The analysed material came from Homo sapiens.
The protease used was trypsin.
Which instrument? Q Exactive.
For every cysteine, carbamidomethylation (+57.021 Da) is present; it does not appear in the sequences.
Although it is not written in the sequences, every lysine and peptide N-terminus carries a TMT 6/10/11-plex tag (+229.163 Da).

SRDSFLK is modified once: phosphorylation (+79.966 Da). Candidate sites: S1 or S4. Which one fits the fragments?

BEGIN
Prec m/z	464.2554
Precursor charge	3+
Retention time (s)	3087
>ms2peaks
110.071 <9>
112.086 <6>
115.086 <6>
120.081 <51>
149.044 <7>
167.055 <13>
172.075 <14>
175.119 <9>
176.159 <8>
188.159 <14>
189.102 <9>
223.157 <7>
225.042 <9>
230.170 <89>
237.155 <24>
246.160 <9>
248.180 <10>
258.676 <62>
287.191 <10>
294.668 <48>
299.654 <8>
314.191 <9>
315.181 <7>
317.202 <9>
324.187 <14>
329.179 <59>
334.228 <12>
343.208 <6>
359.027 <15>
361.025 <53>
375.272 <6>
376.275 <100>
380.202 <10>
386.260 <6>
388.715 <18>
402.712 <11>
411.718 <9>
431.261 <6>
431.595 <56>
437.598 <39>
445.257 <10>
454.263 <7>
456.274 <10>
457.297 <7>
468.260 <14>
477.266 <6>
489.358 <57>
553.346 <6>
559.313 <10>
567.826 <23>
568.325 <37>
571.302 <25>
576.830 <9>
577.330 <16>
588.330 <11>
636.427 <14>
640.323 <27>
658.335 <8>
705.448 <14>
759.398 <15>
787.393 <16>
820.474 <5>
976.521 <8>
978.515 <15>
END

Modification site S4, peptide SRDS(ph)FLK. Localization to S4 is in line with b2++ at 237.155, b3++ at 294.668 and b3 at 588.330; localization to S1 is not.

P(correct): 99%
Labelled peaks: y1 376.275 | cleaved tag 230.170 | b4-H3PO4++ 329.179 | y2 489.358 | p-H3PO4+++ 431.595 | F immonium 120.081 | b3++ 294.668 | b3-NH3 571.302 | b2++ 237.155 | y4-H3PO4 705.448 | y3 636.427 | b3 588.330 | b5-H3PO4++ 402.712 | b2-NH3 456.274 | b1 317.202 | R-NH3 immonium 112.086 | y5-H3PO4 820.474